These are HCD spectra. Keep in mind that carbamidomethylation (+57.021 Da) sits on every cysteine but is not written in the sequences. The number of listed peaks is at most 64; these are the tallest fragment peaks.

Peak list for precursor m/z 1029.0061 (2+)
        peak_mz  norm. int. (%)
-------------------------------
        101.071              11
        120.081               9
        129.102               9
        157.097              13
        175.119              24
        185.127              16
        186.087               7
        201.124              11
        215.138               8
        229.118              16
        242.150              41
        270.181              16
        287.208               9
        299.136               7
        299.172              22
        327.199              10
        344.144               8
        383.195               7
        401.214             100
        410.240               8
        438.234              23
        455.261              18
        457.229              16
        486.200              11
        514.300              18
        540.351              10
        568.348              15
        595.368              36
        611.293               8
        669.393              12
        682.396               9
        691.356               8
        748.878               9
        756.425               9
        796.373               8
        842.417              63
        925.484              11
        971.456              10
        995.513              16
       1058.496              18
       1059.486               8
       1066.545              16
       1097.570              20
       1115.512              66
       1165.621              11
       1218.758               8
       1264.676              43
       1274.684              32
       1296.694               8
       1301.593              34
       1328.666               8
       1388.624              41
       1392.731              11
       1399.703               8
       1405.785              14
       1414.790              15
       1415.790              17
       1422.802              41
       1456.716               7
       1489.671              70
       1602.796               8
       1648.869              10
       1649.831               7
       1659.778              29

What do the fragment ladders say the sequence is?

The precursor's neutral mass is 2055.998 Da, given m/z 1029.0061 and charge 2+.

y series, C-terminal residue first, counted from water plus a proton (19.018):
y1 175.119: +156.101 = R
y3 401.214: +226.095 = a mass that would fit E + P
y4 514.300: +113.086 = L/I
y(n) 842.417: +328.117 = an unassigned stretch
y(n) 971.456: +129.039 = E
y(n) 1058.496: +87.040 = S
y(n) 1115.512: +57.016 = G
y(n) 1301.593: +186.081 = W
y(n) 1388.624: +87.031 = S
y(n) 1489.671: +101.047 = T
y(n) 1659.778: +170.107 = a mass that would fit A + V, or G + L/I
MH+ minus the last y ion: 397.23 = an unassigned stretch

b series read N-terminus first; origin at a proton (1.007):
b(n) 157.097: +156.090 = a mass that would fit R, or G + V
b(n) 270.181: +113.084 = L/I
b(n) 455.261: +185.080 = a mass that would fit A + N, or G + Q
b(n) 568.348: +113.087 = L/I
b(n) 669.393: +101.045 = T
b(n) 756.425: +87.032 = S

Joining the ladders at b 270.181 and y 1659.778: 128.05 = Q
Joining the ladders at b 455.261 and y 1659.778: 57.03 = G

So far the sequence reads <gap 156.090>LQGLTSWGSE<gap 328.117>L<gap 226.095>R, with masses in place of the unread parts. L is written for L/I.

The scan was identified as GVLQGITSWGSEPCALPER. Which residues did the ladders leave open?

GV accounts for the 156.090 gap (calc. 156.090).
PC[Carbamidomethyl]A accounts for the 328.117 gap (calc. 328.121).
PE accounts for the 226.095 gap (calc. 226.095).
Total: 2056.005 Da calculated, 2055.998 Da from the precursor.

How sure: 99%
Ions assigned: immonium Q 101.071; a2 129.102; b2 157.097; y1 175.119; int AL 185.127; int QG 186.087; int IT 215.138; int LQ 242.150; b3 270.181; int LQG 299.172; y3 401.214; b5-NH3 438.234; b5 455.261; y4 514.300; a6 540.351; b6 568.348; b7 669.393; b8 756.425; y7 842.417; b9-NH3 925.484; y8 971.456; y9 1058.496; y10 1115.512; y11 1301.593; y12 1388.624; y13 1489.671; y15 1659.778